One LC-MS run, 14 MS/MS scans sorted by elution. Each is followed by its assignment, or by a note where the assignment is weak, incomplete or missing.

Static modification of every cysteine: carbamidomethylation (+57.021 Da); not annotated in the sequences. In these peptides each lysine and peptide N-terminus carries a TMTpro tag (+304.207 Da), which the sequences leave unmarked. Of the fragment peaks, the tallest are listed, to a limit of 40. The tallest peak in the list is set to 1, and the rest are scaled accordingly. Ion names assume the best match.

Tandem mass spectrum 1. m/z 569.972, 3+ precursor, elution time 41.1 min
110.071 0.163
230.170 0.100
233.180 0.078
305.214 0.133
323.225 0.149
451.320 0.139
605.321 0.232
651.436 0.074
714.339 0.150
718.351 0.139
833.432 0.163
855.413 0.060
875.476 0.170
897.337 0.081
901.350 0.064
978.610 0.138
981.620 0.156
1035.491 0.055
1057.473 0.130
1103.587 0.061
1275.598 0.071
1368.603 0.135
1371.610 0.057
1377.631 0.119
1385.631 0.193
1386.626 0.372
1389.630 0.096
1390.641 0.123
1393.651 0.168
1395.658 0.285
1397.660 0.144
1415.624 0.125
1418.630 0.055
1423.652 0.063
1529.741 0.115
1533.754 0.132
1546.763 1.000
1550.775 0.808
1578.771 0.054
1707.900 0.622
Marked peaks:
451.320,y(1) +K
651.436,y(3) +TV
875.476,y(5) +SD(+21.98)
1103.587,y(7) +ID
605.321,b(3) +NGE
833.432,b(5) +ID
1057.473,b(7) +SD(+21.98)
1707.900,parent
305.214,intact tag
ID: NGEIDSDTVK plus a sodium ion in place of a proton (+21.982 Da), site not determined
Confidence: 40%
Close rivals: none close

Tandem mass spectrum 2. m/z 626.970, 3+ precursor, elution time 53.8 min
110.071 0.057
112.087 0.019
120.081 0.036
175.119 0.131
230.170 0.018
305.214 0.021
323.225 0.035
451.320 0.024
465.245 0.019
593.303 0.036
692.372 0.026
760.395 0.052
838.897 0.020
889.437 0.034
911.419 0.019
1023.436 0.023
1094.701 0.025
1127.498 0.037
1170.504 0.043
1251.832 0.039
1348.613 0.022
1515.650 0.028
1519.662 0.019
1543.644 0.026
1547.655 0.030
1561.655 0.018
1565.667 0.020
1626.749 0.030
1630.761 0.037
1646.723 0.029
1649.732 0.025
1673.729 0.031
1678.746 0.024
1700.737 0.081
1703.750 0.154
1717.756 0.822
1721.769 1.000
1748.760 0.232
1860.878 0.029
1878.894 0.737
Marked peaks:
175.119,y(1) +R
760.395,y(7)
889.437,y(8) +E
465.245,b(1) +C
593.303,b(2) +Q
692.372,b(3) +V
1348.613,b(8)
1023.436,y(9)-NH3
1170.504,y(10)-NH3
1878.894,parent
112.087,imm R-NH3
120.081,imm F
305.214,intact tag
ID: CQVFEETQIGGER plus a sodium ion in place of a proton (+21.982 Da), site not determined
Confidence: 40%
Close rivals: none close

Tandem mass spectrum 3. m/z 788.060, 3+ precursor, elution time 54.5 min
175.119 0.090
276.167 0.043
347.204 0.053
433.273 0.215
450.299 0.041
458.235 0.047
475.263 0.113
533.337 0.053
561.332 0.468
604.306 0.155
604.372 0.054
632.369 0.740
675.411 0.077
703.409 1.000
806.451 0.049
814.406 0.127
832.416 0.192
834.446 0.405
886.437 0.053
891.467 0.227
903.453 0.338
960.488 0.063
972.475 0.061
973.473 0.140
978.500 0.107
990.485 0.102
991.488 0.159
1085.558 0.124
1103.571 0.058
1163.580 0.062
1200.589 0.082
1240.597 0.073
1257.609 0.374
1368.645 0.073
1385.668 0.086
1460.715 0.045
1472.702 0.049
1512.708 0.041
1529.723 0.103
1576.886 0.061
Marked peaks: nothing assigned
ID: unknown

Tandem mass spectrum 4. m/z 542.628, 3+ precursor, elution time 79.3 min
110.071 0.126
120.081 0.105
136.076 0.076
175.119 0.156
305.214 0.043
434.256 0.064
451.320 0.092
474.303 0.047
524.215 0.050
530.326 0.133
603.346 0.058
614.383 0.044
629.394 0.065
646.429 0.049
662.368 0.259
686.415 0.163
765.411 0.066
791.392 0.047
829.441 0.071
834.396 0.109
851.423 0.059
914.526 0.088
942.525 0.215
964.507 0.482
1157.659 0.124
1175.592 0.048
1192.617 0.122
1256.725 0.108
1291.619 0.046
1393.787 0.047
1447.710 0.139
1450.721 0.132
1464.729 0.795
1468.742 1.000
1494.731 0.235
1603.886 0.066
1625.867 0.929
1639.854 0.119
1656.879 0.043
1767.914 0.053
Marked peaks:
175.119,y(1) +R
474.303,y(4) +LVS
603.346,y(5) +E
851.423,y(7) +PE(+21.98)
964.507,y(8) +L
1192.617,y(10) +LD
434.256,b(1) +E
662.368,b(3) +LD
834.396,y(7)-NH3
1175.592,y(10)-NH3
1625.867,parent
305.214,intact tag
ID: ELDLPEELVSR with a sodium ion in place of a proton (+21.982 Da); the site is not settled
Confidence: 90%
Close rivals: none close

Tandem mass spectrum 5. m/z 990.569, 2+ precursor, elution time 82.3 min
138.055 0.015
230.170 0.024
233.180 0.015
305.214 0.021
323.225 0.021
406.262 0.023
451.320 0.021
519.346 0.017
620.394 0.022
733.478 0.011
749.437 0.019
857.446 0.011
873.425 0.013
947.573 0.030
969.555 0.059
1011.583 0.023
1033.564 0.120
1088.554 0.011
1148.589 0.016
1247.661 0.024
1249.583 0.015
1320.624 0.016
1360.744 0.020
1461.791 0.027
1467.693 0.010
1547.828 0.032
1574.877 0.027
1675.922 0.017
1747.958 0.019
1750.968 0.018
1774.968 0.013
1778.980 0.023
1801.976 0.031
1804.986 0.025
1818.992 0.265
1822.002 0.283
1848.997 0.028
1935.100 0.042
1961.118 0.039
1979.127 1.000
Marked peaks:
451.320,y(1) +K
1011.583,y(7)
1148.589,y(8) +D(+21.98)
1247.661,y(9) +V
1360.744,y(10) +I
1461.791,y(11) +T
1574.877,y(12) +L
406.262,b(1) +T
519.346,b(2) +L
620.394,b(3) +T
733.478,b(4) +I
969.555,b(6) +VD(+21.98)
305.214,intact tag
ID: TLTIVDTGIGMTK plus a sodium ion in place of a proton (+21.982 Da), site not determined
Confidence: 20%
Close rivals: TLTLVDTGIGMTK plus a sodium ion in place of a proton (+21.982 Da), site not determined (20%)
Mass alone cannot separate the I and L versions.

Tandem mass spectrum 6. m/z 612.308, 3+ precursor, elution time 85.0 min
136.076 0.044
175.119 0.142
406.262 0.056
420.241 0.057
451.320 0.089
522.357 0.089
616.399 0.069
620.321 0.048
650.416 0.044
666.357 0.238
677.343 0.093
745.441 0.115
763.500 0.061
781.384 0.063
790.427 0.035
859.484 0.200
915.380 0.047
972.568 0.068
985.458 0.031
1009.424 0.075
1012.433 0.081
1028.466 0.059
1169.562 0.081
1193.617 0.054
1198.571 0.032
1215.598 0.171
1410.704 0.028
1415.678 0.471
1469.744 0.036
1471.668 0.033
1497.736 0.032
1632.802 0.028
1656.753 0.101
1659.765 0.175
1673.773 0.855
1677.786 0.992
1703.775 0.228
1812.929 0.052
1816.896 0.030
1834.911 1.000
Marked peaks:
175.119,y(1) +R
666.357,y(5)
781.384,y(6) +D
1215.598,y(10)
1415.678,y(12) +AE
420.241,b(1) +D
620.321,b(3) +AE
677.343,b(4) +G
790.427,b(5) +I
1169.562,b(8) +LE(+21.98)D
1410.704,b(10) +LQ
1497.736,b(11) +S
915.380,y(7)-NH3
1028.466,y(8)-NH3
1198.571,y(10)-NH3
1469.744,a(11)
1834.911,parent
136.076,imm Y
ID: DAEGILEDLQSYR and a sodium ion in place of a proton (+21.982 Da), position not fixed by the fragments
Confidence: 90%
Close rivals: none close

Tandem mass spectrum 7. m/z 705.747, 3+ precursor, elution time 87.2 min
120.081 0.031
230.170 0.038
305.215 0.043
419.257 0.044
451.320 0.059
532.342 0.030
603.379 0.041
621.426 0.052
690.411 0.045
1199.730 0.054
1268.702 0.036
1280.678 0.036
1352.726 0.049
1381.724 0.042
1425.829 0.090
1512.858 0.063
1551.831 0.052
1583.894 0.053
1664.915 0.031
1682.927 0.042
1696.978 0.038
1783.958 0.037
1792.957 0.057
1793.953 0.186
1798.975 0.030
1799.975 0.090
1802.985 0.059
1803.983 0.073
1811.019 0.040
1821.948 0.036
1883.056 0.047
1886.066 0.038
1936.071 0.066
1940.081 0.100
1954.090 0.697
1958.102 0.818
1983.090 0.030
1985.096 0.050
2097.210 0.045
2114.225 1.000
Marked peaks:
451.320,y(1) +K
621.426,y(3) +GL
1425.829,y(11)
1512.858,y(12) +S
1583.894,y(13) +A
1696.978,y(14) +L
419.257,b(1) +N
532.342,b(2) +L
603.379,b(3) +A
690.411,b(4) +S
1280.678,b(10)
1381.724,b(11) +T
1551.831,b(13) +LG
1664.915,b(14) +L
305.215,intact tag
ID: NLASPEGTLATLGLK and a sodium ion in place of a proton (+21.982 Da), position not fixed by the fragments
Confidence: 90%
Close rivals: none close

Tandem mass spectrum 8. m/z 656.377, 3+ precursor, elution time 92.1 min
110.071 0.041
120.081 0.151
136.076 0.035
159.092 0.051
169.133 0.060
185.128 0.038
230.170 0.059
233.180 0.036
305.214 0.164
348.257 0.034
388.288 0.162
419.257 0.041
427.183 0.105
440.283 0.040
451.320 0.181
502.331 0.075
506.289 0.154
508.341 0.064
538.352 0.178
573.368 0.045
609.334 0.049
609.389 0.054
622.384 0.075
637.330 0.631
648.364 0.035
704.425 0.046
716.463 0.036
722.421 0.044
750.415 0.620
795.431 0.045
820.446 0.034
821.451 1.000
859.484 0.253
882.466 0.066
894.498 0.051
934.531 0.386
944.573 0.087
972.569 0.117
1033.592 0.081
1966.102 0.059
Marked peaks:
451.320,y(1) +K
538.352,y(2) +S
609.389,y(3) +A
419.257,b(1) +N
506.289,b(2) +S
637.330,b(3) +M
750.415,b(4) +I
821.451,b(5) +A
934.531,b(6) +L
609.334,a(3)
722.421,a(4)
185.128,internal-IA
305.214,intact tag
ID: NSMIALVDN(-17.03)LASK
Confidence: 60%
Close rivals: none close

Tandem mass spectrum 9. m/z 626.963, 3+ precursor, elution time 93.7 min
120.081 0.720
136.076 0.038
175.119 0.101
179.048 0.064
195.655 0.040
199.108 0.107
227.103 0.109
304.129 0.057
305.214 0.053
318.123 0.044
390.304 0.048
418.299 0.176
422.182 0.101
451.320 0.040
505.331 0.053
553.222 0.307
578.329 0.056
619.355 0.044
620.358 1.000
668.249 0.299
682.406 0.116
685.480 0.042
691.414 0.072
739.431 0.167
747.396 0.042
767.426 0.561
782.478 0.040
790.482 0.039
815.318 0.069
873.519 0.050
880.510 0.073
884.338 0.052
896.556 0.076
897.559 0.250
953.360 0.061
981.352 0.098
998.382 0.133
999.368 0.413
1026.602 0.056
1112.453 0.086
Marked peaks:
175.119,y(1) +R
422.182,y(3) +SC
553.222,y(4) +M
668.249,y(5) +D
815.318,y(6) +F
999.368,y(8) +N(-17.03)S
1112.453,y(9) +L
418.299,b(1) +I
505.331,b(2) +S
620.358,b(3) +D
767.426,b(4) +F
880.510,b(5) +L
318.123,y(2)-NH3
884.338,y(7)-H2O
981.352,y(8)-H2O
390.304,a(1)
739.431,a(4)
120.081,imm F
305.214,intact tag
ID: ISDFLN(-17.03)SFDMSCR
Confidence: 75%
Close rivals: none close

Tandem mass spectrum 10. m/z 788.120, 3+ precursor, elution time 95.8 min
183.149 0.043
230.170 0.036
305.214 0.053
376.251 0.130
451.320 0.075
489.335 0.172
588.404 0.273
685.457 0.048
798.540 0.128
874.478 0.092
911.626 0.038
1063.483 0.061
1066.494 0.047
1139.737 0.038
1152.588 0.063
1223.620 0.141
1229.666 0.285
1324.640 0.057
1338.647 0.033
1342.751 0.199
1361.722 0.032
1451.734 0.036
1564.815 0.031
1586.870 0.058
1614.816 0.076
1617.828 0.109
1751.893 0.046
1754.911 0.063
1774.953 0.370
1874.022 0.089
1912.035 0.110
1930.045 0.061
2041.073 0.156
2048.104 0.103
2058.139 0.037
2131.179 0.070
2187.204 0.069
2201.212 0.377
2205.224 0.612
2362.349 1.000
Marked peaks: nothing assigned
ID: none found

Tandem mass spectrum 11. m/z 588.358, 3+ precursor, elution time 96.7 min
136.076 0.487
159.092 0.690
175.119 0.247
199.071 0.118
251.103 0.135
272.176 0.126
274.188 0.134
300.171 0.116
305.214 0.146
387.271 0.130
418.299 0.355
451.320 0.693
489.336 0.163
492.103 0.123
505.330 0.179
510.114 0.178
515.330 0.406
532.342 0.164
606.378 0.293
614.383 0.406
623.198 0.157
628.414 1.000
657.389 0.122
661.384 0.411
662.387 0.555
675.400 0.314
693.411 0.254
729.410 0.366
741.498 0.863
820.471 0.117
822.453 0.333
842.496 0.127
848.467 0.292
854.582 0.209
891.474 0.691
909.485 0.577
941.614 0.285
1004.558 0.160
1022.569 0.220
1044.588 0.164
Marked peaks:
175.119,y(1) +R
274.188,y(2) +V
387.271,y(3) +L
515.330,y(4) +Q
628.414,y(5) +L
741.498,y(6) +I
854.582,y(7) +L
941.614,y(8) +S
418.299,b(1) +L
505.330,b(2) +S
606.378,b(3) +T
693.411,b(4) +S
822.453,b(5) +E
909.485,b(6) +S
1022.569,b(7) +L
675.400,b(4)-H2O
891.474,b(6)-H2O
1004.558,b(7)-H2O
305.214,intact tag
ID: LSTSESLILQLVR
Confidence: 99%
Close rivals: none close
Theoretical neutral mass: 1762.0525 Da; Share of listed intensity explained: 54%; Cleavages seen: 12 of 12; Termini: one end was not made by the enzyme

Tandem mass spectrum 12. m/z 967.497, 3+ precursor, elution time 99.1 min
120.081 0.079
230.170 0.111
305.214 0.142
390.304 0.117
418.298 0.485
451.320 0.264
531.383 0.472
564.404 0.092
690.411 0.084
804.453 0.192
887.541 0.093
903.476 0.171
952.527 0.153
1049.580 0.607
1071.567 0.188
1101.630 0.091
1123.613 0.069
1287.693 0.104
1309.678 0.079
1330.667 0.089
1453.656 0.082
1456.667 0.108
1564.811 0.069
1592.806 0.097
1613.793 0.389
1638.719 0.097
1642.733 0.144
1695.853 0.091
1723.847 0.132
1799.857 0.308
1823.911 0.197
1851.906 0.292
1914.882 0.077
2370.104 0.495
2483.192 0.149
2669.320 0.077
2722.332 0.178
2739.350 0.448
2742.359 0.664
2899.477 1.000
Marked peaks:
451.320,y(1) +K
564.404,y(2) +I
952.527,y(5) +PCM
1049.580,y(6) +P
1799.857,y(12)
1914.882,y(13) +D
2370.104,y(17)
2483.192,y(18) +L
418.298,b(1) +L
531.383,b(2) +L
887.541,b(5) +PMQ
1101.630,b(7) +VD
1309.678,b(9) +GE(+21.98)
1592.806,b(11) +PW
1723.847,b(12) +M
1851.906,b(13) +Q
390.304,a(1)
1564.811,a(11)
1695.853,a(12)
1823.911,a(13)
305.214,intact tag
ID: LLPMQVDGEPWMQPPCMIK + a sodium ion in place of a proton (+21.982 Da) (site open)
Confidence: 90%
Close rivals: none close

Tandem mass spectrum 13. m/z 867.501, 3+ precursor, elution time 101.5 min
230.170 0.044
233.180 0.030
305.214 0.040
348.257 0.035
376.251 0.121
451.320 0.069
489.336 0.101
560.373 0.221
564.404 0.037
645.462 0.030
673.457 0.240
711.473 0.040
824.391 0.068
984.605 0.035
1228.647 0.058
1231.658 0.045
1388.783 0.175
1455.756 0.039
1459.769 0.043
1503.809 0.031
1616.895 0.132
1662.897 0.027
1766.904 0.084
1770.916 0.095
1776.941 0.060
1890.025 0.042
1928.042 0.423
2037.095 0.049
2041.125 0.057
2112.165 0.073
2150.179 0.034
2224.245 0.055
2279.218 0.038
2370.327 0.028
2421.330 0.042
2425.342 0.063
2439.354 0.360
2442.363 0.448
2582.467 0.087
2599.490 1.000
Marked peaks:
451.320,y(1) +K
564.404,y(2) +L
711.473,y(3) +F
1503.809,y(10)
1616.895,y(11) +L
1928.042,y(14) +PVD
2041.125,y(15) +I
2112.165,y(16) +A
376.251,b(1) +A
489.336,b(2) +I
560.373,b(3) +A
673.457,b(4) +I
984.605,b(7) +PVD
1662.897,b(13)
1776.941,b(14) +N
1890.025,b(15) +L
2037.095,b(16) +F
2150.179,b(17) +L
348.257,a(1)
645.462,a(4)
305.214,intact tag
ID: AIAIPVDLDSQVNNLFLK with a sodium ion in place of a proton (+21.982 Da) (unlocalised)
Confidence: 90%
Close rivals: none close

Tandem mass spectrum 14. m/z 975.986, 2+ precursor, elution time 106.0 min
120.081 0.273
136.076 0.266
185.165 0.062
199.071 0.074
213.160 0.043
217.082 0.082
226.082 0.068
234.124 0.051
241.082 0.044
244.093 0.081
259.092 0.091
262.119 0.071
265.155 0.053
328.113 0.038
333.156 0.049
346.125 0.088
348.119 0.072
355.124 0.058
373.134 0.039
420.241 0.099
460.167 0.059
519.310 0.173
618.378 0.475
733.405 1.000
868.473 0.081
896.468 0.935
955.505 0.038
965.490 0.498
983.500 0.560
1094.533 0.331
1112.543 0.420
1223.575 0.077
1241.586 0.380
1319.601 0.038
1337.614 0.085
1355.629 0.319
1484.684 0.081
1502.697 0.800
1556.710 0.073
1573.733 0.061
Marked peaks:
265.155,y(2) +VF
420.241,b(1) +D
519.310,b(2) +V
618.378,b(3) +V
733.405,b(4) +D
896.468,b(5) +Y
983.500,b(6) +S
1112.543,b(7) +E
1241.586,b(8) +E
1355.629,b(9) +N
1502.697,b(10) +F
1573.733,b(11) +A
965.490,b(6)-H2O
1094.533,b(7)-H2O
1223.575,b(8)-H2O
1337.614,b(9)-H2O
1484.684,b(10)-H2O
1556.710,b(11)-NH3
868.473,a(5)
955.505,a(6)
185.165,internal-IV-CO
199.071,internal-SE-H2O
213.160,internal-IV
217.082,internal-SE
226.082,internal-EN-H2O
234.124,internal-NF-CO
241.082,internal-EE-H2O
244.093,internal-EN
259.092,internal-EE
262.119,internal-NF
328.113,internal-SEE-H2O
333.156,internal-NFA
346.125,internal-SEE
355.124,internal-EEN-H2O
373.134,internal-EEN
460.167,internal-SEEN
120.081,imm F
136.076,imm Y
ID: DVVDYSEENFAIVF
Confidence: 99%
Close rivals: none close
Theoretical neutral mass: 1949.9583 Da; Share of listed intensity explained: 99%; Cleavages seen: 12 of 13; Termini: one end was not made by the enzyme

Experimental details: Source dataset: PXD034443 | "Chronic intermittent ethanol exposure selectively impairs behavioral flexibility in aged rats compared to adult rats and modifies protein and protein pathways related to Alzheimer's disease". Sample source (organism): Rattus norvegicus. Experimental condition: material: hippocampus; time: aged (70 weeks old at start); tmt mix: ethanol gavage and water gavage rats; fraction: 14. The digest was prepared with trypsin. Data acquired on Q Exactive HF.